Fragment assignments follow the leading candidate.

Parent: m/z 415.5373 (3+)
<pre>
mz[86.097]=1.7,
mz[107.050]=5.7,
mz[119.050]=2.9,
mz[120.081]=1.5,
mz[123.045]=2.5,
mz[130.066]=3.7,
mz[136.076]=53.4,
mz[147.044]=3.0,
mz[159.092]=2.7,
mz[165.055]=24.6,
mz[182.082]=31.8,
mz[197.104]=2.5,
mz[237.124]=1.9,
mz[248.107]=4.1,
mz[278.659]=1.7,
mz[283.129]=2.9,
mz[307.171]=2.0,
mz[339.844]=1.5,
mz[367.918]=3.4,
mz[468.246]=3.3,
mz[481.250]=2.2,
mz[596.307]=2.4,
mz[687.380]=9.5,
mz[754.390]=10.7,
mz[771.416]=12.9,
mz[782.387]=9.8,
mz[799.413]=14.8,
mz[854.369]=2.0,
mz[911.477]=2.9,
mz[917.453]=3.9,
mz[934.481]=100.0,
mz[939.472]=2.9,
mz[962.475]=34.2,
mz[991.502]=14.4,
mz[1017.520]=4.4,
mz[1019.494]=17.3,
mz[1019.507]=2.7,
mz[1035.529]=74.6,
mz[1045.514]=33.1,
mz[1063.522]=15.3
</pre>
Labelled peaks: 136.076 [Y immonium], 159.092 [W immonium], 182.082 [y1], 197.104 [b2-NH3], 278.659 [b4^2], 283.129 [y2], 307.171 [b5^2], 596.307 [b5-NH3], 771.416 [a6], 782.387 [b6-NH3], 799.413 [b6], 934.481 [a7], 962.475 [b7], 1035.529 [a8], 1045.514 [b8-H2O], 1063.522 [b8]
Rank 1: GRWRGWYTY
How sure: almost certain
Formula: C60H77N17O13; Calculated monoisotopic mass: 1243.5887 Da; Precursor mass error: +1.1 ppm; Backbone bonds with an ion: 5 of 8; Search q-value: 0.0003; Observed mass: 1243.590 Da

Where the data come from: The sample is from Homo sapiens. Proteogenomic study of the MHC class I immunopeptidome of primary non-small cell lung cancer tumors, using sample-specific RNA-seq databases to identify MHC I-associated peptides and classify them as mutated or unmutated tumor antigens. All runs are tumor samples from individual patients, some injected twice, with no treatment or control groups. Sample details: material: lung tumor tissue; clinical group: non-small cell lung carcinoma; extract: MHC class I immunoprecipitation (W6/32), eluted peptides. Data were acquired on peptides that had not been treated with a protease. Note that the instrument was orbitrap.